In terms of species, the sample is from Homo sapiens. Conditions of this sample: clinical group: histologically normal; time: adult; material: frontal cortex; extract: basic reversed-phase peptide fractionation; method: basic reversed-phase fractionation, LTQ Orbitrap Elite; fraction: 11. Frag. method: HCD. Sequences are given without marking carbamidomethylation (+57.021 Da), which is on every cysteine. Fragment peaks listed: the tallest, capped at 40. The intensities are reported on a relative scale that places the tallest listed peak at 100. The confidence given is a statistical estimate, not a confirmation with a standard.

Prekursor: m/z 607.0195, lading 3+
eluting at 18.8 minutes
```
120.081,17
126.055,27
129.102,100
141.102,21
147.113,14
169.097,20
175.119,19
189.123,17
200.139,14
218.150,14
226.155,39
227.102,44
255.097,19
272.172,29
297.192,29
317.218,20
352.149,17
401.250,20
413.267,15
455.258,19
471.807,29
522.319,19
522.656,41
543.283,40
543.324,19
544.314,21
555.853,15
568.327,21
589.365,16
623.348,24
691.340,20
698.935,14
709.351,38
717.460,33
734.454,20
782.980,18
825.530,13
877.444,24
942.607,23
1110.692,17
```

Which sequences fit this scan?
(+42.01)-PDPAKSAPAPKKGSKKAV
Est. probability: 99%

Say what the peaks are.
227.102 → a2+
543.283 → b11-NH3++
226.155 → PK internal
709.351 → b7+
717.460 → y7+
297.192 → PAK internal
471.807 → y9++
877.444 → b9+
942.607 → y9+
141.102 → PA-CO internal
169.097 → PA internal
317.218 → y3+
401.250 → KKGS internal
734.454 → y15++
691.340 → b7-H2O+
455.258 → PAKSA internal
522.319 → y16+++
255.097 → b2+
782.980 → y16++
352.149 → b3+
1110.692 → y11+
189.123 → y2+
589.365 → y6+
555.853 → y11++
698.935 → y14++
200.139 → AK internal